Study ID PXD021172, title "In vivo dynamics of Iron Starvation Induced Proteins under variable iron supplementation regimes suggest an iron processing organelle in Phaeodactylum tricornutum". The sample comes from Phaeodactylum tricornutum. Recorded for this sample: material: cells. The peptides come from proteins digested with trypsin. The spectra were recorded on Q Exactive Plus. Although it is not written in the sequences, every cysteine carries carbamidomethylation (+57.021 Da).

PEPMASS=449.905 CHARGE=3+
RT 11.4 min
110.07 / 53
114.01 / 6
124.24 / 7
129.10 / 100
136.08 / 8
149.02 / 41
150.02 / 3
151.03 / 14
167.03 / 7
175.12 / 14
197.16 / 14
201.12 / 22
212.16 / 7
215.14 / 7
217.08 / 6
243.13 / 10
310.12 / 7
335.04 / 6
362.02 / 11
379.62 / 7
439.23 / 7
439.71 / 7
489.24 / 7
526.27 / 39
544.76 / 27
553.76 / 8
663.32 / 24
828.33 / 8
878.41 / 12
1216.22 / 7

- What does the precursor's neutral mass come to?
  Evaluating 3 × (m/z − 1.00728) gives 1346.693 Da.

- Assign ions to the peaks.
  y1 +R = 175.12 | y3 +TY = 439.23 | y4 +S = 526.27 | y5 +H = 663.32 | y7 +SQ = 878.41 | y7^2 = 439.71 | y8^2 +V = 489.24 | y9^2 +E = 553.76 | y9-H2O^2 = 544.76 | internal IE-CO = 215.14 | internal IE = 243.13 | imm H = 110.07 | imm Y = 136.08

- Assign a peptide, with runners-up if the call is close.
  KIEVSQHSTYR
Est. probability: 0.99

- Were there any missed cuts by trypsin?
  missed=1; after K1.

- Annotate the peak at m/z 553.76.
  That peak, m/z 553.76, is y9^2: the last 9 residues (EVSQHSTYR), charge 2+.